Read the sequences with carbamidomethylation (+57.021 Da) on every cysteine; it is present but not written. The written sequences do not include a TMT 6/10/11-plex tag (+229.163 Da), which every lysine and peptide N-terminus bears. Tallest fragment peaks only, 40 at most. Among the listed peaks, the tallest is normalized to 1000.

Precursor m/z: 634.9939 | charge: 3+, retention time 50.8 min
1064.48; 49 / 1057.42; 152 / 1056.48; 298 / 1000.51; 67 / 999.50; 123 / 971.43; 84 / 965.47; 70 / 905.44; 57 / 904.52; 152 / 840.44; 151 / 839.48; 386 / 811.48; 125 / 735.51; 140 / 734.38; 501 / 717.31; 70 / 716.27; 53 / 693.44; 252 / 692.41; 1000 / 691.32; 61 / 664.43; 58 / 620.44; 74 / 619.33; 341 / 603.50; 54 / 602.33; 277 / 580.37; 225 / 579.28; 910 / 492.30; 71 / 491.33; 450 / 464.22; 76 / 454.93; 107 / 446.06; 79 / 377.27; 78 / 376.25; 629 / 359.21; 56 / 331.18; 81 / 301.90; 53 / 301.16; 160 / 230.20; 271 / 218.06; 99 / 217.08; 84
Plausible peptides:
* AYDLFCGLDQDK | 99%
Intensity explained: 88%
From protein: Sodium/glucose cotransporter 1 (Slc5a1, Q8C3K6)
Residues whose order the peaks leave open: none
Ions assigned: b4 = 692.41, b3 = 579.28, y1 = 376.25, y4 = 734.38, y2 = 491.33, b5 = 839.48, y3 = 619.33, b7 = 1056.48, y3-NH3 = 602.33, b4 iso1 = 693.44, b3 iso1 = 580.37, b1 = 301.16, b7 iso1 = 1057.42, y6 = 904.52, b5 iso1 = 840.44, y4 iso1 = 735.51, a5 = 811.48, b6 = 999.50, a6 = 971.43, y1 iso1 = 377.27, b2 = 464.22, y3 iso1 = 620.44, y2 iso1 = 492.30, y4-NH3 = 717.31, b6 iso1 = 1000.51, a4 = 664.43, y6 iso1 = 905.44, y1-NH3 = 359.21, y3-NH3 iso1 = 603.50, y7 = 1064.48

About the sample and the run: Species sampled: Mus musculus. Enzyme used for proteolysis: trypsin. Instrument for these spectra: Orbitrap Eclipse. Low-resolution MS/MS; allow 0.5 m/z on fragment masses.